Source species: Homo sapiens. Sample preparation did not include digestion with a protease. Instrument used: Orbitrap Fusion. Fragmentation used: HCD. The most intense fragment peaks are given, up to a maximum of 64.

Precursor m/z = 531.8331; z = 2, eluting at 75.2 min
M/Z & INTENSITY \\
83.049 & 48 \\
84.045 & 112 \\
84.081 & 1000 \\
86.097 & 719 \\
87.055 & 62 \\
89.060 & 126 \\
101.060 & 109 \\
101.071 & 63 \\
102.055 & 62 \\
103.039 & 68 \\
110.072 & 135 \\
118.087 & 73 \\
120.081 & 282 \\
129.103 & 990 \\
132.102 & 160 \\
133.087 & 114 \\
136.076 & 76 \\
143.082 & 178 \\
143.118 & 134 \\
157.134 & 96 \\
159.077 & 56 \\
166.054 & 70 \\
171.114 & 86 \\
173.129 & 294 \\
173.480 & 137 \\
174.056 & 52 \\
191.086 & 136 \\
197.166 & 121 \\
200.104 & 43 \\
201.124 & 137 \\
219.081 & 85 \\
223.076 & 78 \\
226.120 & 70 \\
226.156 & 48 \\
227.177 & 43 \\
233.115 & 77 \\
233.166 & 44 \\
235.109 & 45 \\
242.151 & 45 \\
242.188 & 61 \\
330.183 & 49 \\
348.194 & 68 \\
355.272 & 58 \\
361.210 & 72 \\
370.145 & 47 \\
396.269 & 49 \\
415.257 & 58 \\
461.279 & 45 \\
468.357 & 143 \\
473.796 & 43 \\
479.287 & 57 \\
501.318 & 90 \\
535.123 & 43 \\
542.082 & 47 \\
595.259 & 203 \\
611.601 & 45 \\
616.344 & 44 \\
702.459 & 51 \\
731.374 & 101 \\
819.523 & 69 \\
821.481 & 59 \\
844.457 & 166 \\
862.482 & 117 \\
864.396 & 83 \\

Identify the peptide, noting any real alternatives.
KLLSFLKDV 0.99

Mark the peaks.
* 84.081 = imm(K-17)
* 86.097 = imm(L/I)
* 120.081 = imm(F)
* 233.115 = y2
* 118.087 = y1
* 361.210 = y3
* 242.188 = b2
* 821.481 = y7
* 355.272 = b3
* 702.459 = b6
Likely co-fragmented peptide: SMLDDLRNV (2+, m/z 531.77): b2 219.081, y4 501.318, y5 616.344, y6 731.374, y7 844.457